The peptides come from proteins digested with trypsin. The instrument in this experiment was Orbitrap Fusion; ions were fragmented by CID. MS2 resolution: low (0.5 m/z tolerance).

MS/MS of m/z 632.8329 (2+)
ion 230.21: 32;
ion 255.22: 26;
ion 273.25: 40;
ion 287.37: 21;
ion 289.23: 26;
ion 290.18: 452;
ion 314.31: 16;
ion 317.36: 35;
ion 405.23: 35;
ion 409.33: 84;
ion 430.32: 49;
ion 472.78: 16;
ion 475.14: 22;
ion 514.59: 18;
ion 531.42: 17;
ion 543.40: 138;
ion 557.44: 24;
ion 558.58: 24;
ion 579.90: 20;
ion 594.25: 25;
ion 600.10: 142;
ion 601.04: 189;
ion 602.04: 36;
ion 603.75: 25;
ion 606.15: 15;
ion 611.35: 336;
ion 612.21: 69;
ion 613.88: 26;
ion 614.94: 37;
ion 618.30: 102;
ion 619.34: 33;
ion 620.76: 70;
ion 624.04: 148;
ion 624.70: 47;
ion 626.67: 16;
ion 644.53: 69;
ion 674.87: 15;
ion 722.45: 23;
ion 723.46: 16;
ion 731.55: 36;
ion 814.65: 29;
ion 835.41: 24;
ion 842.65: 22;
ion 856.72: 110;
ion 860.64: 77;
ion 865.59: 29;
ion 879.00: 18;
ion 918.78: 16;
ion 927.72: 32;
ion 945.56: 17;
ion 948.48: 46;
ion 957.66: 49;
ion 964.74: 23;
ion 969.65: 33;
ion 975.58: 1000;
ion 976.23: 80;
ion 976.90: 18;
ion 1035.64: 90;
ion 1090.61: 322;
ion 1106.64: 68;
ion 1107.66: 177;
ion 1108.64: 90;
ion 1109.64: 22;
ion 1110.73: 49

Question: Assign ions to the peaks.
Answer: 290.18 = y(2)+ +DR | 405.23 = y(3)+ +D | 722.45 = y(6)+ +TSE | 835.41 = y(7)+ +L | 948.48 = y(8)+ +L | 317.36 = b(1)+ +(tmt)-S | 430.32 = b(2)+ +L | 543.40 = b(3)+ +L | 644.53 = b(4)+ +T | 731.55 = b(5)+ +S | 860.64 = b(6)+ +E | 975.58 = b(7)+ +D | 1090.61 = b(8)+ +D | 273.25 = y(2)-NH3+ | 409.33 = y(7)-H2O++ | 842.65 = b(6)-H2O+ | 957.66 = b(7)-H2O+ | 289.23 = a(1)+ | 624.04 = p-H2O++

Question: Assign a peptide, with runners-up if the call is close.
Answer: (tmt)-SLLTSEDDR [confident]

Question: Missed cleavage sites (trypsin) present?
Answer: It has none.

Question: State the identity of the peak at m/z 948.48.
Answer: The annotation at m/z 948.48 is y(8)+, which stands for the last 8 residues (LLTSEDDR), charge 1+.